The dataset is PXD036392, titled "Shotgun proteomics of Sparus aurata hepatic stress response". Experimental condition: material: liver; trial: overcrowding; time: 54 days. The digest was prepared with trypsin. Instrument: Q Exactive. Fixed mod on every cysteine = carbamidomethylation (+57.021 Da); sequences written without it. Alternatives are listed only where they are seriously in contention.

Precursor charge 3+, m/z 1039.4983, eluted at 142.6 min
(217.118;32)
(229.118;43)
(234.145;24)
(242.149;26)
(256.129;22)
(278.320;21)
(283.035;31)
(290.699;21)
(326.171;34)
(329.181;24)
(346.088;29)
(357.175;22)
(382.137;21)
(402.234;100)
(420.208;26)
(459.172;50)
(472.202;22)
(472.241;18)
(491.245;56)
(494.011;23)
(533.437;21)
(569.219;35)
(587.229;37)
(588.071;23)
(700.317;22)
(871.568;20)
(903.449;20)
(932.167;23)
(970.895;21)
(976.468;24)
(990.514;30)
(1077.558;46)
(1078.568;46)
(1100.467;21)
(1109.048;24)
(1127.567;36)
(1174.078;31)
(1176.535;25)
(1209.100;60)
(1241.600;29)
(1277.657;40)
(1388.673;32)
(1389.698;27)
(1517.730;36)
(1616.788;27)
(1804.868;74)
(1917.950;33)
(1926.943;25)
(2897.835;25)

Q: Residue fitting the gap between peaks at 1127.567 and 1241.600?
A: The difference is 114.033, which corresponds to asparagine (N), residue mass 114.043.

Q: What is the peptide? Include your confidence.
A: GAIDDDIAEADIISTVEFNHSGELLATGDK, probability 0.99

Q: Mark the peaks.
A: 420.208 -> y(4)+, 491.245 -> y(5)+, 990.514 -> y(10)+, 1127.567 -> y(11)+, 1241.600 -> y(12)+, 1388.673 -> y(13)+, 1517.730 -> y(14)+, 1616.788 -> y(15)+, 1804.868 -> y(17)+, 1917.950 -> y(18)+, 1109.048 -> y(21)++, 1209.100 -> y(23)++, 242.149 -> b(3)+, 357.175 -> b(4)+, 472.202 -> b(5)+, 587.229 -> b(6)+, 700.317 -> b(7)+, 569.219 -> b(6)-H2O+, 329.181 -> a(4)+, 229.118 -> int ID, 346.088 -> int DDD, 459.172 -> int IDDD

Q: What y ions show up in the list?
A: y4, y5, y10, y11, y12, y13, y14, y15, y17, y18, y21 and y23.

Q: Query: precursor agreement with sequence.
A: Calc. m/z 1039.5017, error -3.3 ppm.

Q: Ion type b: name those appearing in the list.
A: b3, b4, b5, b6 and b7.